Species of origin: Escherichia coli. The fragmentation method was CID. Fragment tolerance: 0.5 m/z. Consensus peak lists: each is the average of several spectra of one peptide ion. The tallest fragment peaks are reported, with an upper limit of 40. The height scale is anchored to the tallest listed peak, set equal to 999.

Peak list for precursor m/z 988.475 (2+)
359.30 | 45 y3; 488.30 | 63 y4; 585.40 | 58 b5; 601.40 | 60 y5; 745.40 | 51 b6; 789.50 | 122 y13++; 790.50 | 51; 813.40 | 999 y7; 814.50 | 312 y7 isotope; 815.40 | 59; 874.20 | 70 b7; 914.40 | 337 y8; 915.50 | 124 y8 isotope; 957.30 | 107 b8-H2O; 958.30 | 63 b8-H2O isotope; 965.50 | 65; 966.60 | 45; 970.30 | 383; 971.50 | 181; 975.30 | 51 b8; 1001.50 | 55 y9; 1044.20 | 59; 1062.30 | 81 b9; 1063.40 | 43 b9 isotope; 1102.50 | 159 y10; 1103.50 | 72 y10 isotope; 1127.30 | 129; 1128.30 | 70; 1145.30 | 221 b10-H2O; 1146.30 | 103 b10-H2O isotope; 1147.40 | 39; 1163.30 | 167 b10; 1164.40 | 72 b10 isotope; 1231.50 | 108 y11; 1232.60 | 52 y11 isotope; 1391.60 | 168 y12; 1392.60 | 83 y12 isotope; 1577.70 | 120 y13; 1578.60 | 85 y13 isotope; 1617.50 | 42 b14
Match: ADLVWC(cam)ETSTPDLELAR (near certain)
Mods: carbamidomethylation on C6 | Elemental formula: C85H134N22O30S | Calculated monoisotopic mass: 1974.9357 Da | Intensity explained: 79% | Bond coverage: 10 of 16 | From protein: Isocitrate lyase (aceA, P0A9G6) | Position in protein: 283-299